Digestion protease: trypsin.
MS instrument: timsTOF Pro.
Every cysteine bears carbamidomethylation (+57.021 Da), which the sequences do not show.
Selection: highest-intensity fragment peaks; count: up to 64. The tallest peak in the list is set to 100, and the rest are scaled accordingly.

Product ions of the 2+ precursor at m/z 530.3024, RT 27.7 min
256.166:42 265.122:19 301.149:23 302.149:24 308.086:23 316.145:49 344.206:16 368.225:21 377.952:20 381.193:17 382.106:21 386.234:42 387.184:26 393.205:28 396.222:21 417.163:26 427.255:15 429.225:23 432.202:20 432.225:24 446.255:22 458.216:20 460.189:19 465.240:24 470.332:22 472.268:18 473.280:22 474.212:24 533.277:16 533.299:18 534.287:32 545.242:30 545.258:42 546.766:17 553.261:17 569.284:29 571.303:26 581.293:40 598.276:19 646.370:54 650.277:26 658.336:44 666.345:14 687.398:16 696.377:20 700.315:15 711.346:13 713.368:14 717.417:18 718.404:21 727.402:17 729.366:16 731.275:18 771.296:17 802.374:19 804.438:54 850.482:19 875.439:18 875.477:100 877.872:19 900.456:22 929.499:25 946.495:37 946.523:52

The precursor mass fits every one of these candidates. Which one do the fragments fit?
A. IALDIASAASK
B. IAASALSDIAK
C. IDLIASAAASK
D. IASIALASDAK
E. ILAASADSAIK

B. Matches among the b and y ions: 3 for A, 9 for B, 3 for C, 2 for D and 3 for E.

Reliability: 0.99
Labelled peaks: 256.17 = b3, 301.15 = internal AASA, 387.18 = internal ALSD, 396.22 = b5-H2O, 429.23 = y4-NH3, 446.26 = y4, 465.24 = y10-NH3++, 533.30 = y5, 646.37 = y6, 717.42 = y7, 729.37 = b8, 804.44 = y8, 875.48 = y9, 929.50 = y10-NH3, 946.52 = y10